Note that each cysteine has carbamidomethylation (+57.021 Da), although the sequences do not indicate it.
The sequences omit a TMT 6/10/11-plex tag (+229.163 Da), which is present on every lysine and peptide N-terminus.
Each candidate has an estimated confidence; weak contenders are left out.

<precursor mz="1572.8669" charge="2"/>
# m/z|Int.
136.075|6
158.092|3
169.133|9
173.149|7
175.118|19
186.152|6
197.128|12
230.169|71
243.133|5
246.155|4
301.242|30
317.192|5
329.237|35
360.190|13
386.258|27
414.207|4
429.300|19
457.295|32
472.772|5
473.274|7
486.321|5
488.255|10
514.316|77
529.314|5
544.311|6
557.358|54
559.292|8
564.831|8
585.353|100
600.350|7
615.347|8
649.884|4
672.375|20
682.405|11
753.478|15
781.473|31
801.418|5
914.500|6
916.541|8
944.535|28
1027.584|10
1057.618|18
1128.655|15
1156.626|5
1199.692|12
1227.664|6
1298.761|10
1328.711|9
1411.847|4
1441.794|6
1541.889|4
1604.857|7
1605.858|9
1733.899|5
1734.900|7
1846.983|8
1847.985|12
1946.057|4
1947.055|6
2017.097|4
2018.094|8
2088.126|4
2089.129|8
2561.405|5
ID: VGAGAPVYLAAVLEYLTAEILELAGNAAR, 0.99
Chemical formula: C141[13C]4H235N34[15N]O42
Calculated monoisotopic mass: 3143.7433 Da
Matched intensity: 94%
Cleavages seen: 27 of 28
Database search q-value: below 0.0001
Observed mass: 3143.719 Da
Fragment annotation: 585.353 [b5]; 514.316 [b4]; 230.169 [cleaved tag]; 557.358 [a5]; 329.237 [b1]; 457.295 [b3]; 781.473 [b7]; 301.242 [a1]; 944.535 [b8]; 386.258 [b2]; 672.375 [y7]; 175.118 [y1]; 429.300 [a3]; 1057.618 [b9]; 1128.655 [b10]; 753.478 [a7]; 360.190 [int(PVY)]; 197.128 [int(PV)]; 1199.692 [b11]; 1847.985 [y17 13C]; 682.405 [b6]; 1298.761 [b12]; 1027.584 [y10]; 488.255 [y5]; 1605.858 [y15 13C]; 169.133 [int(PV-CO)]; 1328.711 [y13]; 615.347 [int(PVYLAA)]; 559.292 [y6]; 2089.129 [y20 13C]; 916.541 [a8]; 2018.094 [y19 13C]; 1846.983 [y17]; 1604.857 [y15]; 1734.900 [y16 13C]; 473.274 [int(PVYL)]; 544.311 [int(PVYLA)]; 1947.055 [y18 13C]; 914.500 [y9]; 136.075 [imm. Y]; 1227.664 [y12]; 1441.794 [y14]; 1156.626 [y11]; 801.418 [y8]; 1733.899 [y16]; 243.133 [int(LE)]; 317.192 [y3]; 486.321 [a4]; 2088.126 [y20]; 1946.057 [y18]; 2017.097 [y19]; 1411.847 [b13]; 414.207 [y4-NH3]; 246.155 [y2]; 158.092 [y1-NH3]

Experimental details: Taxonomy: Mus musculus. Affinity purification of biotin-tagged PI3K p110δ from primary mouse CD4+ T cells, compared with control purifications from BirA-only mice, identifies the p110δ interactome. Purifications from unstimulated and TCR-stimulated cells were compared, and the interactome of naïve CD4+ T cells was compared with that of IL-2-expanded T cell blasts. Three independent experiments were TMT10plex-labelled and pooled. Sample details: material: CD4+ T cell blasts; extract: streptavidin affinity purification; mixed: p110δ-AviTag vs control pull-down, unstimulated vs TCR-stimulated. Digestion was done with trypsin. Instrument = Q Exactive Plus; fragmentation = HCD.